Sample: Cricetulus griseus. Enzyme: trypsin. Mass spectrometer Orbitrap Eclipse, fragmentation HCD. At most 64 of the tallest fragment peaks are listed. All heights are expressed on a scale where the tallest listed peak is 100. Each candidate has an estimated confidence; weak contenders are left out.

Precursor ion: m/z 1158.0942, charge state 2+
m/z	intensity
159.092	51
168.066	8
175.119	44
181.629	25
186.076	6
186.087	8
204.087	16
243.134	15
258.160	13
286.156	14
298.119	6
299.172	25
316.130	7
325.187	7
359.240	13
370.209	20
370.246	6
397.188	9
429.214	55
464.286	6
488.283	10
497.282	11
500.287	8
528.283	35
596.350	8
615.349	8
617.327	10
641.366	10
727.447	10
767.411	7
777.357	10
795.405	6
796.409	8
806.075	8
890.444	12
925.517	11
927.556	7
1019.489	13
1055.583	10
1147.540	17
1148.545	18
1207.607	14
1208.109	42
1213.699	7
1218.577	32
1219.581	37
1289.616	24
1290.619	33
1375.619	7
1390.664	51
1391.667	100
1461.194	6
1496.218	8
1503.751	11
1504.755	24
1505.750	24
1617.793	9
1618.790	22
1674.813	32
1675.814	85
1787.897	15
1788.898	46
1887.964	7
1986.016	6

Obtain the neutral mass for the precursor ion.
2314.174 Da [(m/z − 1.00728) × 2].

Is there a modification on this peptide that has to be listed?
Affirmative: carbamidomethylation on C15.

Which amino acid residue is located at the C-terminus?
Residue: arginine (R).

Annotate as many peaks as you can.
{"175.119": "y1+ +R", "359.240": "y3+ +AL", "488.283": "y4+ +E", "617.327": "y5+ +E", "777.357": "y6+ +C[Carbamidomethyl]", "890.444": "y7+ +L", "1019.489": "y8+ +E", "1147.540": "y9+ +Q", "1218.577": "y10+ +A", "1289.616": "y11+ +A", "1390.664": "y12+ +T", "1503.751": "y13+ +I", "1617.793": "y14+ +N", "1674.813": "y15+ +G", "1787.897": "y16+ +L", "243.134": "b2+ +LE", "429.214": "b3+ +W", "528.283": "b4+ +V", "641.366": "b5+ +L", "925.517": "b8+ +GNI", "795.405": "b7-NH3+", "500.287": "a4+", "159.092": "imm W", "1148.545": "y9+ M+1", "1219.581": "y10+ M+1", "1290.619": "y11+ M+1"}

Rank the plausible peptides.
LEWVLGNITAAQELC[Carbamidomethyl]EEALR
How sure: very high, 99%
Apparently also in the isolation window: NALAIAANC[Carbamidomethyl]C[Carbamidomethyl]QSITPDEFHFVADSLPLLTQR, charge 3, m/z 1158.24; its peaks: b2+ 186.087, b3+ 299.172, b4+ 370.209, y6+ 727.447, y16+ 1887.964